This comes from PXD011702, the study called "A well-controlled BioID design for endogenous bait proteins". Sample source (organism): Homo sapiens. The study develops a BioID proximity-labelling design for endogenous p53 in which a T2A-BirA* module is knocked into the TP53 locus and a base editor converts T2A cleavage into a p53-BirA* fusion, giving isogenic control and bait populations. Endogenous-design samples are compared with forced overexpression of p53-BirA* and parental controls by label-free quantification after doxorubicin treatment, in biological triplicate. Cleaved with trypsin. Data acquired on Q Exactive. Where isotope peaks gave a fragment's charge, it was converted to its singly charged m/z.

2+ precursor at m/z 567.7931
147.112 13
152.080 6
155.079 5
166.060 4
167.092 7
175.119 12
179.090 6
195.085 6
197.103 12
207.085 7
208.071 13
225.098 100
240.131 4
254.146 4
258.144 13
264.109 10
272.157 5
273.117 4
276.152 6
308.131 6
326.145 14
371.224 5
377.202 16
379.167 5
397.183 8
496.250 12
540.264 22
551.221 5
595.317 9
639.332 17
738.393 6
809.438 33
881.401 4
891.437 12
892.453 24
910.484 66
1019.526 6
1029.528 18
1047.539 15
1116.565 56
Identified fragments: 147.112 y1 +K | 276.152 y2 +E | 377.202 y3 +T | 540.264 y4 +Y | 639.332 y5 +V | 738.393 y6 +V | 809.438 y7 +A | 910.484 y8 +T | 1047.539 y9 +H | 225.098 b2 +SH | 326.145 b3 +T | 397.183 b4 +A | 496.250 b5 +V | 595.317 b6 +V | 258.144 y2-H2O | 1029.528 y9-H2O | 207.085 b2-H2O | 308.131 b3-H2O | 379.167 b4-H2O | 197.103 a2 | 254.146 internal-TAV-H2O | 272.157 internal-TAV
Suggested sequence: SHTAVVYTEK (very high)
Mods: none
Molecular formula: C50H79N13O17
Intensity explained: 69%
Cleavages seen: 9 of 9
Protein: Host cell factor 1 (HCFC1, P51610)
Location: 202-211
Species: Homo sapiens